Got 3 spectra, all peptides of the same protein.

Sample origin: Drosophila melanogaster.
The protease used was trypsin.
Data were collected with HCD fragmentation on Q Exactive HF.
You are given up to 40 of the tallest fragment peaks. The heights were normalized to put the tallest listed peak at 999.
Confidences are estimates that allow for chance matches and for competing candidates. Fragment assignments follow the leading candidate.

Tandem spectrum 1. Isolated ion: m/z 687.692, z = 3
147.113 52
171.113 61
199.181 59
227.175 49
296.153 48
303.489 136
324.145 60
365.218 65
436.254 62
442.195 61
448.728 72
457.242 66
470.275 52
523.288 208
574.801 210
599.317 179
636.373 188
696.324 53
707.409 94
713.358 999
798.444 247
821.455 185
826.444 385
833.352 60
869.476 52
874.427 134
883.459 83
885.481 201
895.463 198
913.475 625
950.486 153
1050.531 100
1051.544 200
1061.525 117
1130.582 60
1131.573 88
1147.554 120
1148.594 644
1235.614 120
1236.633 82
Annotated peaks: 147.113 y1, 365.218 y3, 436.254 y4, 523.288 y5, 636.373 y6, 707.409 y7, 821.455 y8, 950.486 y9, 1051.544 y10, 1148.594 y11, 574.801 y11^2+, 470.275 b4, 599.317 b5, 713.358 b6, 826.444 b7, 913.475 b8, 457.242 b8^2+, 1130.582 y11-H2O, 1131.573 y11-NH3, 696.324 b6-NH3, 895.463 b8-H2O, 448.728 b8-NH3^2+, 798.444 a7, 885.481 a8, 442.195 internal PTEN
Proposed peptide: AREIENISPTENAISAFAK, 0.99

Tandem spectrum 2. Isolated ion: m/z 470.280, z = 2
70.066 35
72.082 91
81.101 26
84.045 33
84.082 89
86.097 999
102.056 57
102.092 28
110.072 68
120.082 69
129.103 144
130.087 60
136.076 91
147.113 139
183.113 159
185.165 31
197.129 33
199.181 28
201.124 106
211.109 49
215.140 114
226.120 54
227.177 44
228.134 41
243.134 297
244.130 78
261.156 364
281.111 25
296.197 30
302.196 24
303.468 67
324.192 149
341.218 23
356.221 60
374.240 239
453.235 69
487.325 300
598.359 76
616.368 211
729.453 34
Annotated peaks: 147.113 y1, 261.156 y2, 374.240 y3, 487.325 y4, 616.368 y5, 729.453 y6, 211.109 b2, 324.192 b3, 453.235 b4, 129.103 y1-H2O, 130.087 y1-NH3, 244.130 y2-NH3, 598.359 y5-H2O, 356.221 y6-H2O^2+, 84.045 a1, 183.113 a2, 296.197 a3, 199.181 internal II-CO, 215.140 internal LE-CO, 227.177 internal II, 228.134 internal IN, 243.134 internal LE, 341.218 internal IIN, 72.082 Imm-V, 84.082 Imm-K-NH3, 86.097 Imm-L/I, 102.056 Imm-E
Proposed peptide: (pyro)-QVLEIINK, 0.99

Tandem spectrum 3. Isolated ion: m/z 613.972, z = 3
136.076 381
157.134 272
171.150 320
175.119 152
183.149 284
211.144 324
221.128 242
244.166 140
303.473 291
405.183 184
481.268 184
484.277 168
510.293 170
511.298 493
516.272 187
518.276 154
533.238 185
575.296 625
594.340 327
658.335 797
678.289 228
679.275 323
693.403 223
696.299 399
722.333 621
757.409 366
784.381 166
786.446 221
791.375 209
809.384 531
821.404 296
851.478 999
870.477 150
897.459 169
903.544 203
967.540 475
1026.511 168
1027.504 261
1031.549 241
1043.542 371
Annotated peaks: 175.119 y1, 518.276 y4, 575.296 y5, 722.333 y6, 821.404 y7, 1031.549 y9, 516.272 y9^2+, 405.183 b3, 533.238 b4, 696.299 b5, 809.384 b6, 511.298 y5-CH4SO, 658.335 y6-CH4SO, 757.409 y7-CH4SO, 967.540 y9-CH4SO, 484.277 y9-CH4SO^2+, 678.289 b5-H2O, 679.275 b5-NH3, 791.375 b6-H2O, 136.076 Imm-Y
Proposed peptide: QFEQYLPLVM(ox)GPVM(ox)R, 0.90

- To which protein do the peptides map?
  FI07923p (Karybeta3, Q9VN44).

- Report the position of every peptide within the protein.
  QFEQYLPLVMGPVMR (619-633), QVLEIINK (793-800), AREIENISPTENAISAFAK (961-979).

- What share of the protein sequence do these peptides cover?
  4% of the sequence (42 out of 1105 residues).